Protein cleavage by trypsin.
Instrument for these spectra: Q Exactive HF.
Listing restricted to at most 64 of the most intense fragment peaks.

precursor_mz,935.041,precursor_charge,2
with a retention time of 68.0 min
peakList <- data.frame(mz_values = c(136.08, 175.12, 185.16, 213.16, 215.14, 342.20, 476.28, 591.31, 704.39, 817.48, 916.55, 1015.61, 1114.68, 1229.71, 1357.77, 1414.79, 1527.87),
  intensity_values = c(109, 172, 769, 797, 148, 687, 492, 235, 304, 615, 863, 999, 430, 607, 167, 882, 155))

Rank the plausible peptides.
LVELGQDVVVLLDSITR [firm]

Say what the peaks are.
mz,ion
175.12,y1
185.16,a2
213.16,b2
215.14,int. IT
342.20,b3
476.28,y4
591.31,y5
704.39,y6
817.48,y7
916.55,y8
1015.61,y9
1114.68,y10
1229.71,y11
1357.77,y12
1414.79,y13
1527.87,y14

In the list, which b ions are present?
b2 and b3.

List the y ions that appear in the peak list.
y1, y4, y5, y6, y7, y8, y9, y10, y11, y12, y13 and y14.

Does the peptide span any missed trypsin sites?
Missed sites: 0.